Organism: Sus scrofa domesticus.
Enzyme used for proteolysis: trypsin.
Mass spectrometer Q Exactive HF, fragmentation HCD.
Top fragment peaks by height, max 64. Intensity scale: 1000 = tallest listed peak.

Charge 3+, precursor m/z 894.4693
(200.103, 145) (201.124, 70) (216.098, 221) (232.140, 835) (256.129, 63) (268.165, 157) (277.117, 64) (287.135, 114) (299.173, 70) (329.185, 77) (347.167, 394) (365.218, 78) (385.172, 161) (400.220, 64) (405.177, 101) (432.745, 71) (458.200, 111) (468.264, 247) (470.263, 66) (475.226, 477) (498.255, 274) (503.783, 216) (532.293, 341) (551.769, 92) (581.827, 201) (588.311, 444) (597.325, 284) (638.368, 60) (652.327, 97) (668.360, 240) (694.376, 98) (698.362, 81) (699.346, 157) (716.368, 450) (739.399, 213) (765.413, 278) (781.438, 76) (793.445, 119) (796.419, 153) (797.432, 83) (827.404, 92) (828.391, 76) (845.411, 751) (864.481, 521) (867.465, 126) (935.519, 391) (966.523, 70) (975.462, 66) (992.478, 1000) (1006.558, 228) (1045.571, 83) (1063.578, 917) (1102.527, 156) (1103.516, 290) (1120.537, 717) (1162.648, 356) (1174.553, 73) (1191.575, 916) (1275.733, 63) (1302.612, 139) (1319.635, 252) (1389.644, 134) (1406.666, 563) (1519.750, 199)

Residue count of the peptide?
26 residues in total.

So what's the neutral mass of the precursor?
2680.386 Da; that is (m/z − 1.00728) times 3.

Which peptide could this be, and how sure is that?
APVPASELVAAGVLSQAQFEQLQDGR (very likely, 95%)

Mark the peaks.
992.478 is y8, 1063.578 is b12, 1191.575 is y10, 232.140 is y2, 845.411 is y7, 1120.537 is y9, 1406.666 is y12, 864.481 is b9, 475.226 is y4, 716.368 is y6, 588.311 is y5, 347.167 is y3, 935.519 is b10, 1162.648 is b13, 1103.516 is y9-17, 597.325 is int(PASELV), 765.413 is b8, 498.255 is int(PASEL), 1319.635 is y11, 1006.558 is b11, 216.098 is int(SQ), 1519.750 is y13, 385.172 is int(PASE), 268.165 is b3, 699.346 is y6-17, 1102.527 is y9-18, 200.103 is int(QA), 1302.612 is y11-17, 1389.644 is y12-17, 287.135 is int(SQA), 458.200 is y4-17, 405.177 is int(QFE), 652.327 is b7, 551.769 is y9-18^2, 827.404 is y7-18, 1045.571 is b12-18, 698.362 is y6-18, 365.218 is b4, 828.391 is y7-17, 1174.553 is y10-17, 299.173 is int(VAAG), 201.124 is int(LS), 277.117 is int(FE), 400.220 is int(LSQA), 256.129 is int(PAS), 1275.733 is b14

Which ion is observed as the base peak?
The ion y8 gives the peak at m/z 992.478; it corresponds to the last 8 residues (FEQLQDGR), charge 1+.

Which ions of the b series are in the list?
b3, b4, b7, b8, b9, b10, b11, b12, b13 and b14.

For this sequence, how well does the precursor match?
Since the calculated m/z is 894.4680, the error works out to +1.5 ppm.

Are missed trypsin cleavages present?
The peptide contains none.